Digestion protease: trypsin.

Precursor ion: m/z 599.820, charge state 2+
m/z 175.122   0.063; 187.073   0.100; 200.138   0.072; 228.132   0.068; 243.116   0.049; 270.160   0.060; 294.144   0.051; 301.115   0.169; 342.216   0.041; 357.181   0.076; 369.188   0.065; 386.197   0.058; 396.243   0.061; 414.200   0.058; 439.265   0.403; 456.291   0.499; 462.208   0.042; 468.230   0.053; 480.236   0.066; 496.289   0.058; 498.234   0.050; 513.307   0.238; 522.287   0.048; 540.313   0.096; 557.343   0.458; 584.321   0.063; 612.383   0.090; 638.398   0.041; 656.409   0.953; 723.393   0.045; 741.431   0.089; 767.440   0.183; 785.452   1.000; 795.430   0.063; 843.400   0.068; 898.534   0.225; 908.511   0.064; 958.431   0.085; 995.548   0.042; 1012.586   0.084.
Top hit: GENLEVTPALR (0.50); GENIEVTPALR (0.50)
These differ only by I and L, which have the same mass.
Observed mass: 1197.625 Da
Peak annotations (top candidate):
175.122  y1
456.291  y4
557.343  y5
656.409  y6
785.452  y7
898.534  y8
1012.586  y9
187.073  b2
301.115  b3
414.200  b4
342.216  y3-NH3
439.265  y4-NH3
540.313  y5-NH3
638.398  y6-H2O
767.440  y7-H2O
995.548  y9-NH3